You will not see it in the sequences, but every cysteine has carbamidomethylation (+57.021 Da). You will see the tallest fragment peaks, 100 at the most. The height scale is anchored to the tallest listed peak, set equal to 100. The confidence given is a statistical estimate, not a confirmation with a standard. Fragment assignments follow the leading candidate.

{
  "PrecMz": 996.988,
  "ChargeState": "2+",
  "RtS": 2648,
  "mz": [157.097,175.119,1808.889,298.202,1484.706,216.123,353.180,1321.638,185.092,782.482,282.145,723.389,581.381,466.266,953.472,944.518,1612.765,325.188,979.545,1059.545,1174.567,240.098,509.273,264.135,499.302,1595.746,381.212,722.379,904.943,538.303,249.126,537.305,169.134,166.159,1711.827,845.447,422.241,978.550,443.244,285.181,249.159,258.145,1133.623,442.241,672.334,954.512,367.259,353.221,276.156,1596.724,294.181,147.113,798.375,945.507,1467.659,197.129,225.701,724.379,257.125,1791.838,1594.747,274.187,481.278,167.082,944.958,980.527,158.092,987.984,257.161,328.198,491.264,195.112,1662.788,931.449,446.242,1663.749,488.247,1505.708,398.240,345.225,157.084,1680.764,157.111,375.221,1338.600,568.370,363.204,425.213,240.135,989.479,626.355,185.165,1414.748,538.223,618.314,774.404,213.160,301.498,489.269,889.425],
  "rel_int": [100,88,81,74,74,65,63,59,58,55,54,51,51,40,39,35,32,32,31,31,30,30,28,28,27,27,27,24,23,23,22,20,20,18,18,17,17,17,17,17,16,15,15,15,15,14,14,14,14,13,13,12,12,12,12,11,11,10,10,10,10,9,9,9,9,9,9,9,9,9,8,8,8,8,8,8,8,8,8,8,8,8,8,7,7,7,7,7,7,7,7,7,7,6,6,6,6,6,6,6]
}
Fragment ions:
147.113  y1 +K
276.156  y2 +E
375.221  y3 +V
489.269  y4 +N
618.314  y5 +E
774.404  y6 +R
845.447  y7 +A
944.518  y8 +V
1059.545  y9 +D
1174.567  y10 +D
1321.638  y11 +F
1484.706  y12 +Y
1612.765  y13 +Q
1711.827  y14 +V
1808.889  y15 +P
904.943  y15^2
953.472  y16^2 +P
185.092  b2 +SP
282.145  b3 +P
381.212  b4 +V
509.273  b5 +Q
672.334  b6 +Y
258.145  y2-H2O
1467.659  y12-NH3
1594.747  y13-H2O
1595.746  y13-NH3
798.375  y13-NH3^2
1791.838  y15-NH3
944.958  y16-NH3^2
167.082  b2-H2O
264.135  b3-H2O
363.204  b4-H2O
491.264  b5-H2O
157.097  a2
353.221  a4
481.278  a5
987.984  prec-H2O^2
169.134  internal PV-CO
195.112  internal PP
197.129  internal PV
294.181  internal PPV
325.188  internal PVQ
422.241  internal PPVQ
442.241  internal DVAR
488.247  internal PVQY
Sequence: SPPVQYFDDVARENVEK 0.99
Theoretical neutral mass: 1991.9589 Da; Bond coverage: 16 of 16; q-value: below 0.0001; Observed mass: 1991.961 Da; Order not shown by the fragments: none

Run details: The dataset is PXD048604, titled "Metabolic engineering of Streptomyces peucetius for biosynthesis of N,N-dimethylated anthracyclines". The sample was prepared from Streptomyces peucetius subsp. caesius. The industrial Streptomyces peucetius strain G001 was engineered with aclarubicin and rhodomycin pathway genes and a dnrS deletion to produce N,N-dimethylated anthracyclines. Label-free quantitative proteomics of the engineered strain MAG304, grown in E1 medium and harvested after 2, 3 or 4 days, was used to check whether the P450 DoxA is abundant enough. Digestion protease: trypsin. Spectra were recorded on Q Exactive HF using HCD fragmentation.